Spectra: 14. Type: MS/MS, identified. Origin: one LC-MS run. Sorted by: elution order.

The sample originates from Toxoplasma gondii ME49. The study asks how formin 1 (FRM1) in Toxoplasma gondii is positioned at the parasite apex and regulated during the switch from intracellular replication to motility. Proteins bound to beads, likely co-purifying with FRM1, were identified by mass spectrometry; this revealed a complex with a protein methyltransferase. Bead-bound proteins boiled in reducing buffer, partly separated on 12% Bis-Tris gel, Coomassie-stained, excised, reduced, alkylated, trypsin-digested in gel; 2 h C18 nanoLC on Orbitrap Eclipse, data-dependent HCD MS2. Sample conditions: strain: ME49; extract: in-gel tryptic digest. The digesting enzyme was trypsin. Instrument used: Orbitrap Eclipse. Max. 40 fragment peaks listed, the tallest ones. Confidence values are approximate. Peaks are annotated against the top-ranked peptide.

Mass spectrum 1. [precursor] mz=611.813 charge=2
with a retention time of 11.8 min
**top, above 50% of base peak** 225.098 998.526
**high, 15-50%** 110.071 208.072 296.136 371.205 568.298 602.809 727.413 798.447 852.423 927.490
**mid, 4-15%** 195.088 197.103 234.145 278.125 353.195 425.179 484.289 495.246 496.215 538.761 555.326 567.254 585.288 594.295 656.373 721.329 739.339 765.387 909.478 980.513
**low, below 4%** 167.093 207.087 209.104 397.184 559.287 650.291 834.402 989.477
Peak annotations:
- 234.15: y2
- 371.21: y3
- 484.29: y4
- 555.33: y5
- 656.37: y6
- 727.41: y7
- 798.45: y8
- 927.49: y9
- 998.53: y10
- 568.30: y11++
- 225.10: b2
- 296.14: b3
- 425.18: b4
- 496.22: b5
- 567.25: b6
- 739.34: b8
- 852.42: b9
- 989.48: b10
- 495.25: b10++
- 538.76: b11++
- 353.20: y3-H2O
- 909.48: y9-H2O
- 980.51: y10-H2O
- 559.29: y11-H2O++
- 207.09: b2-H2O
- 278.13: b3-H2O
- 650.29: b7-H2O
- 721.33: b8-H2O
- 197.10: a2
- 397.18: a4
- 602.81: precursor-H2O++
- 209.10: int(HA)
- 110.07: imm. H
Peptide call: SHAEAATALHSK
Match probability: 99%
Protein match: Emp24/gp25L/p24 family protein (TGME49_310750, A0A125YIQ0)
Position in protein: 557-568
Neutral mass: 1221.611 Da
Residues whose order the peaks leave open: none

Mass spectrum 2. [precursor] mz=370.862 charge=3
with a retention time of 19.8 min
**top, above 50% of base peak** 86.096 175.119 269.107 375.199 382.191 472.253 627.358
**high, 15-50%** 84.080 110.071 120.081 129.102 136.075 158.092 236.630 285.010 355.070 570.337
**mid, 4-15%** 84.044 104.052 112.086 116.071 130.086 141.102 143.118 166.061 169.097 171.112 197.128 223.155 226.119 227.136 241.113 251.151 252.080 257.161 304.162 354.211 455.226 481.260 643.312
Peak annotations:
- 175.12: y1
- 304.16: y2
- 375.20: y3
- 472.25: y4
- 236.63: y4++
- 269.11: b2
- 382.19: b3
- 481.26: b4
- 158.09: y1-NH3
- 455.23: y4-NH3
- 241.11: a2
- 141.10: int(PA-CO)
- 143.12: int(VA-CO)
- 169.10: int(PA)
- 171.11: int(VA)
- 223.16: int(HI-CO)
- 251.15: int(HI)
- 84.04: imm. E-H2O
- 86.10: imm. L/I
- 104.05: imm. M
- 110.07: imm. H
- 112.09: imm. R-NH3
Peptide call: MHIVASPAER
Match probability: 99%
Protein match: UBA/TS-N domain-containing protein (TGME49_232180, S8F601)
Position in protein: 1643-1652
Neutral mass: 1109.564 Da
Residues whose order the peaks leave open: M1-H2, A5-S6

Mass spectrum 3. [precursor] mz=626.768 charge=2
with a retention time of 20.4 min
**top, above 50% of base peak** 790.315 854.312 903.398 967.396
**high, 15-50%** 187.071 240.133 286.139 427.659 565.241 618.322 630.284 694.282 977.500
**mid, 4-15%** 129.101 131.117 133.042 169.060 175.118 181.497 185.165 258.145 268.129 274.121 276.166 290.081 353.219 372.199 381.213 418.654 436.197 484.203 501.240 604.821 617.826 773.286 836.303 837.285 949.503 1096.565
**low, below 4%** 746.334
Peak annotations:
- 175.12: y1
- 436.20: y3
- 565.24: y4
- 694.28: y5
- 854.31: y6
- 427.66: y6++
- 967.40: y7
- 484.20: y7++
- 187.07: b2
- 286.14: b3
- 372.20: y3-CH4SO
- 501.24: y4-CH4SO
- 630.28: y5-CH4SO
- 790.32: y6-CH4SO
- 836.30: y6-H2O
- 837.29: y6-NH3
- 418.65: y6-H2O++
- 903.40: y7-CH4SO
- 169.06: b2-H2O
- 268.13: b3-H2O
- 381.21: b4-H2O
- 258.15: a3
- 274.12: int(LC[Carbamidomethyl])
- 290.08: int(C[Carbamidomethyl]E)
- 133.04: imm. C(cam)
Peptide call: EGVLC[Carbamidomethyl]EENM[Oxidation]R
Match probability: 99%
Protein match: Translation elongation factor 2 family protein, putative (TGME49_205470, S8F5K7)
Position in protein: 783-792
Neutral mass: 1251.521 Da
Residues whose order the peaks leave open: E1-G2, N8-M9

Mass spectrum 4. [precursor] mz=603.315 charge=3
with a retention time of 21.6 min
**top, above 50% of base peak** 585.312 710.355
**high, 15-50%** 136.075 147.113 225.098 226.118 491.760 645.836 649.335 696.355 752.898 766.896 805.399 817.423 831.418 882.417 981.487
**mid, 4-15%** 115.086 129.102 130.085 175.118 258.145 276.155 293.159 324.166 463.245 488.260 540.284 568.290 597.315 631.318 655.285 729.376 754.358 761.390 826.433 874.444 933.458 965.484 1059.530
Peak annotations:
- 147.11: y1
- 276.16: y2
- 729.38: y7
- 826.43: y8
- 463.25: b8++
- 491.76: b9++
- 540.28: b10++
- 645.84: b13++
- 710.36: b14++
- 766.90: b15++
- 831.42: b16++
- 129.10: y1-H2O
- 130.09: y1-NH3
- 258.15: y2-H2O
- 817.42: y16-H2O++
- 965.48: b9-NH3
- 597.32: precursor-H2O+++
Peptide call: RRPLSEGEGPPGGELEK
Match probability: 90%
Protein match: Transmembrane protein (TGME49_311230, A0A125YPQ0)
Position in protein: 4276-4292
Neutral mass: 1806.923 Da
Residues whose order the peaks leave open: R1-E8, P11-G13
Apparently also in the isolation window: APPPQGTPQQGYPQGGAR, charge 3, m/z 602.97; its peaks: y1 175.12, y5 488.26, y6 585.31, b7 649.34, y8 805.40, b9 874.44, y9 933.46, b11 1059.53

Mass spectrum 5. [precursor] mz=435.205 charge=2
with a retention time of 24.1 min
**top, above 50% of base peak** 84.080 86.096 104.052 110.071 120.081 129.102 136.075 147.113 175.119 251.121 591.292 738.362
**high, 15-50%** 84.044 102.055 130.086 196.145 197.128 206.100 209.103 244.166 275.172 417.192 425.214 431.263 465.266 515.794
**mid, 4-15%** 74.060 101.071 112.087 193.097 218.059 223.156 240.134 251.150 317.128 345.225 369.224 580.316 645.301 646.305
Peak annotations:
- 147.11: y1
- 275.17: y3
- 431.26: y5
- 591.29: y6
- 738.36: y7
- 129.10: y1-H2O
- 130.09: y1-NH3
- 251.12: a2
- 317.13: int(C[Carbamidomethyl]GV)
- 84.08: imm. K-NH3
- 104.05: imm. M
- 120.08: imm. F
Peptide call: MFC[Carbamidomethyl]GVGAK
Match probability: 99%
Protein match: Thrombospondin type 1 domain-containing protein (TGRH88_065850, A0A7J6JXE5)
Position in protein: 821-828
Neutral mass: 868.395 Da
Residues whose order the peaks leave open: G4-V5, G6-A7

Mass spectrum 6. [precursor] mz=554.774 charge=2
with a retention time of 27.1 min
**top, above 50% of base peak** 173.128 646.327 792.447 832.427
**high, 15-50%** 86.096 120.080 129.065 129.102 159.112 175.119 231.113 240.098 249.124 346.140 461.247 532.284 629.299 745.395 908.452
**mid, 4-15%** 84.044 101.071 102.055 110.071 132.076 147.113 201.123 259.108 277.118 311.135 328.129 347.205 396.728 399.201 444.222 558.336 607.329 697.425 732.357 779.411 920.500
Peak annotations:
- 175.12: y1
- 347.21: y3
- 461.25: y4
- 532.28: y5
- 646.33: y6
- 745.40: y7
- 832.43: y8
- 277.12: b2
- 444.22: y4-NH3
- 629.30: y6-NH3
- 259.11: b2-H2O
- 346.14: b3-H2O
- 102.06: a1
- 249.12: a2
- 399.20: int(VNAN)
- 84.04: imm. E-H2O
- 120.08: imm. F
Peptide call: EFSVNANATR
Match probability: 99%
Protein match: Uncharacterized protein (TGME49_292950, A0A125YMU5)
Position in protein: 215-224
Neutral mass: 1107.533 Da
Residues whose order the peaks leave open: E1-F2, A8-T9

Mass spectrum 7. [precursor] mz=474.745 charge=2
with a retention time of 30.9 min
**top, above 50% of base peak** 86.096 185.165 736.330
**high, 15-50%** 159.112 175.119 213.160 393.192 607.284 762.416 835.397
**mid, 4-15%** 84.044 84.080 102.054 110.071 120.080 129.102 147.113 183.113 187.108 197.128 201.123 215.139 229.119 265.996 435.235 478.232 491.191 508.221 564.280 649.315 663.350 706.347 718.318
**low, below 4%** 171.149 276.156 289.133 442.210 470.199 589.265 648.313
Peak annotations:
- 175.12: y1
- 393.19: y3
- 508.22: y4
- 607.28: y5
- 736.33: y6
- 835.40: y7
- 213.16: b2
- 289.13: y2-NH3
- 491.19: y4-NH3
- 718.32: y6-H2O
- 185.17: a2
- 201.12: int(VE-CO)
- 229.12: int(VE)
- 84.04: imm. E-H2O
- 86.10: imm. L/I
- 102.05: imm. E
Peptide call: IVEVDSMR
Match probability: 99%
Protein match: Arginine decarboxylase (TGME49_280700, A0A125YK43)
Position in protein: 329-336
Neutral mass: 947.475 Da
Residues whose order the peaks leave open: S6-M7

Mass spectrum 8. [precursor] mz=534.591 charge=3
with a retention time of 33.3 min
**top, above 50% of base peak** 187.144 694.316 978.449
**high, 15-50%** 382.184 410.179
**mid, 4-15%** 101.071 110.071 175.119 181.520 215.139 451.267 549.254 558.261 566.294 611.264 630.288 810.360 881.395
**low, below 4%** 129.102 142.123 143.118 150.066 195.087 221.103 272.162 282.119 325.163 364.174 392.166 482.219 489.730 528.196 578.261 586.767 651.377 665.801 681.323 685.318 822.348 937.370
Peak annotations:
- 175.12: y1
- 451.27: y3
- 566.29: y4
- 681.32: y5
- 810.36: y6
- 881.40: y7
- 978.45: y8
- 489.73: y8++
- 558.26: y9++
- 586.77: y10++
- 630.29: y11++
- 665.80: y12++
- 694.32: y13++
- 215.14: b2
- 272.16: b3
- 549.25: y9-H2O++
- 578.26: y10-NH3++
- 685.32: y13-H2O++
- 187.14: a2
- 195.09: int(GH)
- 282.12: int(SGH)
- 528.20: int(PAEDD)
- 110.07: imm. H
Peptide call: TLGASGHPAEDDYIR
Match probability: 99%
Protein match: Transmembrane protein (TGME49_220390, S8GRC7)
Position in protein: 229-243
Neutral mass: 1600.751 Da
Residues whose order the peaks leave open: T1-L2, Y13-I14

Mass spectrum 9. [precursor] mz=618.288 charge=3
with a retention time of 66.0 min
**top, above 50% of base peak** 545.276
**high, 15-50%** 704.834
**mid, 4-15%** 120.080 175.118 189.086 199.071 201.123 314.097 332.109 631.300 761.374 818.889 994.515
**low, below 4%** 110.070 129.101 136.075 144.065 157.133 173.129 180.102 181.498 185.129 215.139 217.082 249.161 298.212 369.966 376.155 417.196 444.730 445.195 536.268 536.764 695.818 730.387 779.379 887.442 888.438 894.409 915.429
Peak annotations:
- 175.12: y1
- 545.28: y9++
- 631.30: y11++
- 704.83: y12++
- 761.37: y13++
- 818.89: y14++
- 217.08: b2
- 332.11: b3
- 445.20: b4
- 536.27: y9-H2O++
- 536.76: y9-NH3++
- 199.07: b2-H2O
- 314.10: b3-H2O
- 189.09: a2
- 417.20: a4
- 120.08: imm. F
Peptide call: DTDLFGDPGREEFQAR
Match probability: 90%
Protein match: Adaptin c-terminal domain-containing protein (TGME49_272600, S8F1V8)
Position in protein: 691-706
Neutral mass: 1851.842 Da
Residues whose order the peaks leave open: D1-T2, G6-D7, P8-A15

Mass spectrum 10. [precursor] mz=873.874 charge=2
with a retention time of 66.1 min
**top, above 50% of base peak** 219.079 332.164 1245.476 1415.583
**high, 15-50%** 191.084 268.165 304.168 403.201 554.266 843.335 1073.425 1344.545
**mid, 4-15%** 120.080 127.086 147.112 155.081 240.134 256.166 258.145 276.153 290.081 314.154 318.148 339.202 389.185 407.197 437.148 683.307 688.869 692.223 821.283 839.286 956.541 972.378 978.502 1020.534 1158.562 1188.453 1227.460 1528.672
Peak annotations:
- 147.11: y1
- 276.15: y2
- 407.20: y3
- 554.27: y4
- 683.31: y5
- 843.34: y6
- 972.38: y7
- 1073.43: y8
- 1188.45: y9
- 1245.48: y10
- 1344.55: y11
- 1415.58: y12
- 1528.67: y13
- 219.08: b2
- 332.16: b3
- 403.20: b4
- 258.15: y2-H2O
- 389.19: y3-H2O
- 1227.46: y10-H2O
- 155.08: b2-CH4SO
- 268.17: b3-CH4SO
- 314.15: b3-H2O
- 339.20: b4-CH4SO
- 191.08: a2
- 304.17: a3
- 256.17: int(ALA)
- 290.08: int(EC[Carbamidomethyl])
- 437.15: int(C[Carbamidomethyl]EF)
- 120.08: imm. F
Peptide call: M[Oxidation]ALAVGDTEC[Carbamidomethyl]EFMEK
Match probability: 99%
Protein match: FAD Malate-dehydrogenase (MDH-FAD) (TGME49_288500, S8GHC9)
Position in protein: 198-212
Neutral mass: 1745.733 Da
Residues whose order the peaks leave open: M1-A2

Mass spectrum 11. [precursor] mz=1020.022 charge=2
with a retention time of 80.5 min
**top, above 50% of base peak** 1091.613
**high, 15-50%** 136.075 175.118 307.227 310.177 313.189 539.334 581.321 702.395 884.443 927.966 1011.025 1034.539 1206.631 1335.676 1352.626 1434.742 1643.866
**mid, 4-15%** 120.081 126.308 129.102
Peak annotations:
- 310.18: y2
- 581.32: y5
- 1091.61: y10
- 1206.63: y11
- 1335.68: y12
- 1434.74: y13
- 884.44: y16++
- 927.97: y17++
- 129.10: y1-H2O
- 1011.03: precursor-H2O++
- 120.08: imm. F
- 136.08: imm. Y
Peptide call: LASGFEVEDPKDVAASLYK
Match probability: 90%
Protein match: Heat shock protein 90, putative (TGME49_244560, A0A125YHZ8)
Position in protein: 769-787
Neutral mass: 2038.029 Da
Residues whose order the peaks leave open: L1-A2, G4-E6, P10-A14, A15-L17, Y18-K19

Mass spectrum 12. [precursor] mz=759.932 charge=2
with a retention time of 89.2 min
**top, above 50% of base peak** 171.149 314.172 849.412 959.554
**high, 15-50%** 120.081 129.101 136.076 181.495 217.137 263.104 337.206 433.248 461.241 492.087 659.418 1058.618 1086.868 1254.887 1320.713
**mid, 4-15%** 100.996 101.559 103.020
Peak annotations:
- 659.42: y6
- 959.55: y9
- 1058.62: y10
- 1320.71: y12
- 314.17: b3
- 461.24: b4
- 129.10: y1-H2O
- 171.15: a2
- 433.25: a4
- 263.10: int(DF)
- 120.08: imm. F
Peptide call: VVDFVNSVVSVVQK
Match probability: 90%
Protein match: Phosphatidylinositol-4-phosphate 5-kinase (TGME49_230490, S8F6A4)
Position in protein: 354-367
Neutral mass: 1517.849 Da
Residues whose order the peaks leave open: N6-V8, V9-K14

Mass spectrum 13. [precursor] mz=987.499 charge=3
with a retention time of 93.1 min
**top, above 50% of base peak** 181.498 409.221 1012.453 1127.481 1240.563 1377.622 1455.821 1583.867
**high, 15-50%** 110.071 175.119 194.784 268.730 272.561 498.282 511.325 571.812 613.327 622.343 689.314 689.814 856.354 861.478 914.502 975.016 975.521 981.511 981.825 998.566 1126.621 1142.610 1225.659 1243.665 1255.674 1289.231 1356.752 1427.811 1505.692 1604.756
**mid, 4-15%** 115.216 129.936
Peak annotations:
- 175.12: y1
- 409.22: y3
- 856.35: y7
- 1012.45: y9
- 1127.48: y10
- 1240.56: y11
- 1377.62: y12
- 689.31: y12++
- 1505.69: y13
- 1604.76: y14
- 914.50: b8
- 1142.61: b10
- 571.81: b10++
- 1243.67: b11
- 622.34: b11++
- 1356.75: b12
- 1455.82: b13
- 1583.87: b14
- 975.02: b17++
- 498.28: b9-H2O++
- 1225.66: b11-H2O
- 613.33: b11-H2O++
- 981.51: precursor-H2O+++
- 981.83: precursor-NH3+++
- 110.07: imm. H
- 689.81: y12++ 13C
- 975.52: b17++ 13C
Peptide call: RLQLTQSSVETLVQHLDGVC[Carbamidomethyl]TADFSR
Match probability: 90%
Protein match: Uncharacterized protein (TGME49_217680, S8EUV4)
Position in protein: 1374-1399
Neutral mass: 2959.475 Da
Residues whose order the peaks leave open: R1-S8, V9-E10, G18-V19, C20-D23, F24-S25

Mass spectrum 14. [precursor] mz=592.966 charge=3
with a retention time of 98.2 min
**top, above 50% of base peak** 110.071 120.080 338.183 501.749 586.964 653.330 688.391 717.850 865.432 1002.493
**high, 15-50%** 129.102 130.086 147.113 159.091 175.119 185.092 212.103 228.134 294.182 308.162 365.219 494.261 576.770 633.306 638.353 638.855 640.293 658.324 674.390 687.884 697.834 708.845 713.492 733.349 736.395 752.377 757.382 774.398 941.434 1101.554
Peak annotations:
- 147.11: y1
- 294.18: y2
- 365.22: y3
- 494.26: y4
- 736.40: y6
- 865.43: y7
- 1002.49: y8
- 501.75: y8++
- 1101.55: y9
- 653.33: y11++
- 717.85: y12++
- 774.40: y13++
- 129.10: y1-H2O
- 130.09: y1-NH3
- 708.85: y12-H2O++
- 212.10: b2-H2O
- 658.32: b6-H2O
- 757.38: b7-H2O
- 576.77: b10-H2O++
- 633.31: b11-H2O++
- 697.83: b12-H2O++
- 733.35: b13-H2O++
- 586.96: precursor-H2O+++
- 110.07: imm. H
- 120.08: imm. F
Peptide call: QTLEGFVHEELEAFK
Match probability: 99%
Protein match: Rhoptry kinase family protein ROP25 (ROP25, S8GEC6)
Position in protein: 862-876
Neutral mass: 1775.876 Da
Residues whose order the peaks leave open: Q1-T2, G5-F6, E10-L11